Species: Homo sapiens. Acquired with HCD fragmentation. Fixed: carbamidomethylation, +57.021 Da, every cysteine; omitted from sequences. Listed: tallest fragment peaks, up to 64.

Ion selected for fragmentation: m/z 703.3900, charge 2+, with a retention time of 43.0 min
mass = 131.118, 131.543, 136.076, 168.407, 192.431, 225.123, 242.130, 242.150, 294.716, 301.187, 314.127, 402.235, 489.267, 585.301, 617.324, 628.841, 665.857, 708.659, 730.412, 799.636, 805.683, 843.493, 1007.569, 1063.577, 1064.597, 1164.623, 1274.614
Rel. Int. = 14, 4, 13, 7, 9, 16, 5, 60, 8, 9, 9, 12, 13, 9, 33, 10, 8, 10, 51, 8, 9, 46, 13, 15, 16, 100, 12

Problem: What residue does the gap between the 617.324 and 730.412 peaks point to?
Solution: Difference 113.088, in line with leucine or isoleucine (L/I) (residue mass 113.084).

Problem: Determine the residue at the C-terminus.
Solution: K (lysine).

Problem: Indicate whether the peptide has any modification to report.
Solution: No.

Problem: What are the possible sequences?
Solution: IQTGYLIQSTGPK
Match probability: 0.99
Lower-ranked matches: nothing close

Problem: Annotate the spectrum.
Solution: y11 1164.62; b2 242.15; y7 730.41; y8 843.49; y6 617.32; b2-NH3 225.12; y10 1063.58; immonium Y 136.08; y5 489.27; y4 402.24; y3 301.19